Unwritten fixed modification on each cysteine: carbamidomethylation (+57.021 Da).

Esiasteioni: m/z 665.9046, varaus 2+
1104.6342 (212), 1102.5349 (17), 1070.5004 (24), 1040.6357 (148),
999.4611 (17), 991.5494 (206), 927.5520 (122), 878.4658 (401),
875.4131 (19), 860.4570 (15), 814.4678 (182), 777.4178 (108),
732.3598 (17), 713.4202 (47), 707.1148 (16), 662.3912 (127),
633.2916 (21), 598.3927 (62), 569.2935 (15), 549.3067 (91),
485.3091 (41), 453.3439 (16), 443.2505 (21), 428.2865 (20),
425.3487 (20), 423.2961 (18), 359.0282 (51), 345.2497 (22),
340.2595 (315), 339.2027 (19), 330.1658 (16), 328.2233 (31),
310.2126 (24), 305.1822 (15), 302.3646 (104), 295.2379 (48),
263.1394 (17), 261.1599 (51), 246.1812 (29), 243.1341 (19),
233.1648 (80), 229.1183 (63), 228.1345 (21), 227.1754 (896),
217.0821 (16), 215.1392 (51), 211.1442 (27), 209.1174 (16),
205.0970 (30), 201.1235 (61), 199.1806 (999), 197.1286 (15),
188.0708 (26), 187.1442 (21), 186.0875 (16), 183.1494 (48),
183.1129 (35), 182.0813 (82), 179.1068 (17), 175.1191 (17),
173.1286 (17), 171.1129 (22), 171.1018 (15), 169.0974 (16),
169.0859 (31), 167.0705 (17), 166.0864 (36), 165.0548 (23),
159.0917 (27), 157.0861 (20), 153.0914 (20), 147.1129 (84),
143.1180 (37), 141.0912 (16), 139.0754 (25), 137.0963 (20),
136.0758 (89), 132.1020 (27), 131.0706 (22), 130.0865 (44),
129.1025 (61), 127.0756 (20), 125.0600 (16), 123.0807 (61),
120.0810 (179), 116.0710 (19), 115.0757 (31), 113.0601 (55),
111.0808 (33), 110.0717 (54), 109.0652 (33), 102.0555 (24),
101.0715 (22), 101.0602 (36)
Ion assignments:
- y1 +K, 147.11
- y2 +V, 246.18
- y3 +V, 345.25
- y5 +GM[+15.9949], 549.31
- y6 +L, 662.39
- y7 +D, 777.42
- y8 +T, 878.47
- y9 +I, 991.55
- y10 +L, 1104.63
- b2 +LI, 227.18
- b3 +L, 340.26
- b4 +I, 453.34
- y1-H2O, 129.10
- y1-NH3, 130.09
- y3-NH3, 328.22
- y4-CH4SO, 428.29
- y5-CH4SO, 485.31
- y6-CH4SO, 598.39
- y7-CH4SO, 713.42
- y8-CH4SO, 814.47
- y8-H2O, 860.46
- y9-CH4SO, 927.55
- y10-CH4SO, 1040.64
- a2, 199.18
- a4, 425.35
- internal LG-CO, 143.12
- internal LG, 171.11
- internal IT-CO, 187.14
- internal IT-H2O, 197.13
- internal DL-CO, 201.12
- internal IT, 215.14
- internal TD, 217.08
- internal DL, 229.12
- internal ITD, 330.17
- internal LITD, 443.25
Sequence: LILITDLGM[+15.9949]VVK
P(correct): 0.99
Competing matches: n/a
PTMs: oxidation on M9
Theoretical neutral mass: 1329.7942 Da
Share of listed intensity explained: 71%
Cleavages seen: 9 of 11
Order not shown by the fragments: G8-M9

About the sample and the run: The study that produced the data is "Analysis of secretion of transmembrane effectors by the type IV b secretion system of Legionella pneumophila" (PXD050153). The analysed material came from Legionella pneumophila. Cleaved with trypsin. The spectra come from Q Exactive, and fragmentation was by HCD.